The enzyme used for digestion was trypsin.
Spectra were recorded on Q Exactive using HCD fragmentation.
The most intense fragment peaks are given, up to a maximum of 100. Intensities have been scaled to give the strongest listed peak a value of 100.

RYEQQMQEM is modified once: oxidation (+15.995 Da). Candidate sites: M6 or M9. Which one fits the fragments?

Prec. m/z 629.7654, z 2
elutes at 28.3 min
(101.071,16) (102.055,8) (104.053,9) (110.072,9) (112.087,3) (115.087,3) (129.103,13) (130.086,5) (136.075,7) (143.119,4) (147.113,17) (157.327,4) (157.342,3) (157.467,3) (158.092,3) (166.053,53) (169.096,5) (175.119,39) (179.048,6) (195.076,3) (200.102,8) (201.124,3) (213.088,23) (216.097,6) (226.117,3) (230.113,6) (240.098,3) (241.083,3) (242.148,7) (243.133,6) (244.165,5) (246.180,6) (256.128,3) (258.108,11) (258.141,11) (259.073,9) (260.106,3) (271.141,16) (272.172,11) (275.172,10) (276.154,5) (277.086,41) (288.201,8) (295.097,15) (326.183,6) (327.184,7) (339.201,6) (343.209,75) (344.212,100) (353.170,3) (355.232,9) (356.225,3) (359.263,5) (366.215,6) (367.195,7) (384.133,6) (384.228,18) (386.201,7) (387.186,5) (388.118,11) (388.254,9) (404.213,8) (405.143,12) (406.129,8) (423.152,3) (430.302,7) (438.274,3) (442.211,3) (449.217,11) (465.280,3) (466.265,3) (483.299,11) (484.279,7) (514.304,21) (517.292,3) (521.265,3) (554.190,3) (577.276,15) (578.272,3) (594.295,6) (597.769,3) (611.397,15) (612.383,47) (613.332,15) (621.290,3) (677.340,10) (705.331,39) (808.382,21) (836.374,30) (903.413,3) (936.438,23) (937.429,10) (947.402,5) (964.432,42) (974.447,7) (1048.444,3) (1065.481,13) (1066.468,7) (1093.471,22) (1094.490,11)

The site is M9, and the peptide is written RYEQQMQEM[Oxidation]. Fits M9, not M6: y1 at 166.053, b6 at 836.374 and b7 at 964.432.

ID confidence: high, 99%
Ion assignments: {"101.071": "immonium Q", "102.055": "immonium E", "104.053": "immonium M", "112.087": "immonium R-NH3", "136.075": "immonium Y", "166.053": "y1", "277.086": "y2-H2O", "295.097": "y2", "353.170": "b5²⁺", "405.143": "y3-H2O", "406.129": "y3-NH3", "423.152": "y3", "449.217": "b3", "554.190": "y4", "577.276": "b4", "597.769": "p-CH4SO²⁺", "677.340": "a5", "705.331": "b5", "808.382": "a6", "836.374": "b6", "936.438": "a7", "947.402": "b7-NH3", "964.432": "b7", "1065.481": "a8", "1093.471": "b8"}